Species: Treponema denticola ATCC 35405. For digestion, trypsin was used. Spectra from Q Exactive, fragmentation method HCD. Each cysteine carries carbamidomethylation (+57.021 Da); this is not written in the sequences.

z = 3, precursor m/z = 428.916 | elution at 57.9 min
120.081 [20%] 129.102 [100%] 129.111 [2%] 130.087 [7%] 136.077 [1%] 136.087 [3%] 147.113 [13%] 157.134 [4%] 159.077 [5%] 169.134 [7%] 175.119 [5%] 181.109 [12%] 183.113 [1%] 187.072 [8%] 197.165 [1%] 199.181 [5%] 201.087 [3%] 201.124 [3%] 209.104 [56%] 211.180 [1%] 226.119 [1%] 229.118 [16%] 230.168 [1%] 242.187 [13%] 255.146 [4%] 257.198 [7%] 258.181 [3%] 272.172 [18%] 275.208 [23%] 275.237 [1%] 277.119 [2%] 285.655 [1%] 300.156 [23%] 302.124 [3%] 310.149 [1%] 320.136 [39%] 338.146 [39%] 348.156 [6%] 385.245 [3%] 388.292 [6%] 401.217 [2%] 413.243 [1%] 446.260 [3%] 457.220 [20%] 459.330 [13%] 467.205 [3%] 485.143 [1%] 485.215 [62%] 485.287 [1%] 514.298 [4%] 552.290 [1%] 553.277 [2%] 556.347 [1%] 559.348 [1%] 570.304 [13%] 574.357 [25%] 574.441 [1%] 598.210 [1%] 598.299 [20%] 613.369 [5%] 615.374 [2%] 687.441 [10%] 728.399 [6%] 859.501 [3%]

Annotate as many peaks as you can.
y1+ +K = 147.113 | y2+ +K = 275.208 | y3+ +L = 388.292 | y4+ +A = 459.330 | y4++ = 230.168 | y5+ +D = 574.357 | y6+ +L = 687.441 | b2+ +HA = 209.104 | b3+ +E = 338.146 | b4+ +F = 485.215 | b5+ +I = 598.299 | y1-H2O+ = 129.102 | y1-NH3+ = 130.087 | y2-H2O+ = 257.198 | y2-NH3+ = 258.181 | y5-H2O+ = 556.347 | b3-H2O+ = 320.136 | b4-H2O+ = 467.205 | a2+ = 181.109 | a3+ = 310.149 | a4+ = 457.220 | a5+ = 570.304 | internal DA-CO = 159.077 | internal DA = 187.072 | internal AE = 201.087 | internal LD-CO = 201.124 | internal LD = 229.118 | internal LK = 242.187 | internal EF = 277.119 | internal LDA = 300.156 | internal AEF = 348.156 | internal ILDA = 413.243 | immonium F = 120.081

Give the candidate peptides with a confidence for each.
HAEFILDALKK
Estimated confidence: 99%
Alternative assignments: -

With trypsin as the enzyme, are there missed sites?
1: after K10.